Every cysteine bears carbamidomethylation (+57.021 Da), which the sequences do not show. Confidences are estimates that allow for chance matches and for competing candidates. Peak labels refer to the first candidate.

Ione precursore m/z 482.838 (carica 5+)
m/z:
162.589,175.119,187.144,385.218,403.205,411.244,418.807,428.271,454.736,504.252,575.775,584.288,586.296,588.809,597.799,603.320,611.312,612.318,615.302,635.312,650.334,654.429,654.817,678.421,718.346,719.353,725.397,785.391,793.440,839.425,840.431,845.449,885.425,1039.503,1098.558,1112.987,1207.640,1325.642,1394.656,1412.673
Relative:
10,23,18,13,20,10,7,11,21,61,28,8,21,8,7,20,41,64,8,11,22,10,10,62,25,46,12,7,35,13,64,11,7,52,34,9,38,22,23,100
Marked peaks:
ion	m/z
y1 +R	175.119
y3 +PR	428.271
y5 +HI	678.421
y6 +D	793.440
y7²⁺ +D	454.736
y8 +M	1039.503
y9²⁺ +Q	584.288
y11 +GT	1325.642
y12 +S	1412.673
b8	885.425
y3-NH3	411.244
y9-NH3²⁺	575.775
y11-NH3²⁺	654.817
y12-H2O	1394.656
Candidates:
#1 NLHQSGFTLSGTQMDDHIPRR: confident
Modified residues: none
Calculated monoisotopic mass: 2409.1608 Da
Explained intensity: 41%
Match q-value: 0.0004
Likely co-fragmented peptide: DRLPELDVTNNR/3 at m/z 481.25, with b3 385.218, y3 403.205, y4 504.252, y5 603.320, b5 611.312, y6 718.346, b7 839.425

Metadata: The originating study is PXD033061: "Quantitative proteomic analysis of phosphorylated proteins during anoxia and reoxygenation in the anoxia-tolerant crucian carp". Sampled organism(s): Carassius carassius. Recorded for this sample: material: brain; extract: phosphopeptides (TiO2 enrichment). Enzymatic digestion was performed using trypsin. For these measurements the instrument was Q Exactive.